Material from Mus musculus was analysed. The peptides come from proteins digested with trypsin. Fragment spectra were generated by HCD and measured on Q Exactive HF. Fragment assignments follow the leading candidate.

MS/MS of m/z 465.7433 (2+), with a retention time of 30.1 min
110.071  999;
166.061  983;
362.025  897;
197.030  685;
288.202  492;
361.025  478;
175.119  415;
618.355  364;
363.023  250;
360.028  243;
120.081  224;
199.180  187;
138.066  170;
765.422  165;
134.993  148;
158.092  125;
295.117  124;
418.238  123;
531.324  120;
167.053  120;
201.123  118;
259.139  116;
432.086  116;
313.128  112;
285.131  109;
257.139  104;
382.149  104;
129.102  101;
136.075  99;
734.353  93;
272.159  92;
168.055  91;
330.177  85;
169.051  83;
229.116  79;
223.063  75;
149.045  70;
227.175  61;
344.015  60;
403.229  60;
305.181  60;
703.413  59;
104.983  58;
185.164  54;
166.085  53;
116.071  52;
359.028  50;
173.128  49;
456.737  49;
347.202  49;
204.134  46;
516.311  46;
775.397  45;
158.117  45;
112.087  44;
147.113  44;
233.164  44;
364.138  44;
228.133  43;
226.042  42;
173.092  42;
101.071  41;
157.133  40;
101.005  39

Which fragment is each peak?
175.119  y1
347.202  y3
418.238  y4
531.324  y5
618.355  y6
765.422  y7
166.061  b1
313.128  b2
158.092  y1-NH3
259.139  y2-NH3
330.177  y3-NH3
295.117  b2-H2O
382.149  b3-H2O
138.066  a1
285.131  a2
456.737  precursor-H2O²⁺
173.092  int AT
173.128  int SL-CO
201.123  int SL
272.159  int SLA
110.071  immonium H
112.087  immonium R-NH3
120.081  immonium F

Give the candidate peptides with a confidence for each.
(+27.99)-HFSLAATR, probability 0.90

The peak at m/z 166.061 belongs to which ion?
The signal at m/z 166.061 is annotated b1: the first residue (H), charge 1+.

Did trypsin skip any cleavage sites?
No.

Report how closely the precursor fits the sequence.
m/z calculated: 465.7432. Resulting error: +0.1 ppm.